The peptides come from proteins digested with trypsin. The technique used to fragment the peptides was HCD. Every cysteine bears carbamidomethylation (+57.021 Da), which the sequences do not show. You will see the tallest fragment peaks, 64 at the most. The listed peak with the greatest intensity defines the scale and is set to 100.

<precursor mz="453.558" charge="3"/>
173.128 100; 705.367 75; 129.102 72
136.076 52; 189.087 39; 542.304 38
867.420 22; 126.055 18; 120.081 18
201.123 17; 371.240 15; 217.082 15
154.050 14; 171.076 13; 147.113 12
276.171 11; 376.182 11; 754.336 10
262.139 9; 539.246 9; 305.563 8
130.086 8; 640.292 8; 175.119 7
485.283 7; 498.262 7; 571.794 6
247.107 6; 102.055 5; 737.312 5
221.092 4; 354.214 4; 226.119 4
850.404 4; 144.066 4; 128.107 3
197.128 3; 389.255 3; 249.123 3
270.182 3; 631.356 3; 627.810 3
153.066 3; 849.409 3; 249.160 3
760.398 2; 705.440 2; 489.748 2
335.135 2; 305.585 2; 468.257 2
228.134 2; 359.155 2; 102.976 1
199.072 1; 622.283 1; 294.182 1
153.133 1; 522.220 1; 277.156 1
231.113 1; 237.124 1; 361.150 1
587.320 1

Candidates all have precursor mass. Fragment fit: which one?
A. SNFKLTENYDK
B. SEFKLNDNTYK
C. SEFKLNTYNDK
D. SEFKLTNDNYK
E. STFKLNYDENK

Answer: C

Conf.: almost certain
Annotated peaks:
102.055  imm E
120.081  imm F
129.102  y1-H2O
130.086  y1-NH3
136.076  imm Y
147.113  y1
189.087  a2
199.072  b2-H2O
217.082  b2
262.139  y2
359.155  y3-NH3
376.182  y3
389.255  FKL internal
489.748  y8-NH3++
498.262  y8++
522.220  y4-NH3
539.246  y4
571.794  y9++
587.320  b5-H2O
622.283  y5-H2O
640.292  y5
737.312  y6-NH3
754.336  y6
849.409  y7-H2O
867.420  y7